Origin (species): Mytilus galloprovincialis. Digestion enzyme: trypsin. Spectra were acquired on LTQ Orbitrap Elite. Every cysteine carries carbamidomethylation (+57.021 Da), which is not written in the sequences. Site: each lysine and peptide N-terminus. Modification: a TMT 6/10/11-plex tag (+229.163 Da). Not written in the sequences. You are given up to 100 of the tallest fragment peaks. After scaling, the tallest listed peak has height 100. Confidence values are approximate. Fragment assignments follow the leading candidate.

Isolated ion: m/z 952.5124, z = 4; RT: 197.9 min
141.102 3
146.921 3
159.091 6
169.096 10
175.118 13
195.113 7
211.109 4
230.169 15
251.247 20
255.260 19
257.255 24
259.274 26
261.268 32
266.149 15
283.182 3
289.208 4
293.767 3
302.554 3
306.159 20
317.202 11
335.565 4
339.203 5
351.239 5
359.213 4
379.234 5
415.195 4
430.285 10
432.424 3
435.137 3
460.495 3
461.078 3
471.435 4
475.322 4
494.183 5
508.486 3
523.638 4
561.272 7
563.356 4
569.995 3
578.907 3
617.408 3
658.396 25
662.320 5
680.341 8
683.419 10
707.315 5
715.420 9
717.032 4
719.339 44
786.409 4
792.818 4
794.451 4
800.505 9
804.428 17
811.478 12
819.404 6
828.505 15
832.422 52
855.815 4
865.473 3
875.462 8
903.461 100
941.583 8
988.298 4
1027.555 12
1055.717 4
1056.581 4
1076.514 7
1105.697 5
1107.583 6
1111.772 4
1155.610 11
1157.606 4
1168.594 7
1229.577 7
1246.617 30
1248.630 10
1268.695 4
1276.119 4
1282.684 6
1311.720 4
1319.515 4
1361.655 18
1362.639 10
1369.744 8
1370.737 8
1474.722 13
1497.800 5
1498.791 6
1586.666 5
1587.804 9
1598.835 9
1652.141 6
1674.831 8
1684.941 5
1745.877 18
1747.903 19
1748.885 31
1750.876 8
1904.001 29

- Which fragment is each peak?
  {"y1": 175.118, "y6": 683.419, "y7": 811.478, "y9": 1027.555, "y10": 1155.610, "y11": 1268.695, "y12": 1369.744, "y13": 1497.800, "y17++": 1056.581, "b1": 359.213, "b3": 561.272, "b4": 662.320, "b5": 719.339, "b6": 832.422, "b7": 903.461, "b10": 1168.594, "b24++": 1498.791, "y7-NH3": 794.451, "a6": 804.428, "a7": 875.462, "APP internal": 266.149, "QPL internal": 339.203, "LAPP internal": 379.234, "LWD internal": 415.195, "PPALWD internal": 680.341, "imm(W)": 159.091, "tag ion": 230.169, "y12 13C": 1370.737}

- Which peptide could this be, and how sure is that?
  - ESDTGLAPPALWDLAADKQTLQSEQPLQVAR - 99%

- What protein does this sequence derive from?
  26S proteasome regulatory subunit 7 (MGAL_10B022921, A0A8B6D816), residues 69 to 99.

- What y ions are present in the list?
  y1, y6, y7, y9, y10, y11, y12, y13 and y17.

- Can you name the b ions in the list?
  b1, b3, b4, b5, b6, b7, b10 and b24.

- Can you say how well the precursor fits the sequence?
  The calculated m/z is 952.5137, so the error is -1.3 ppm.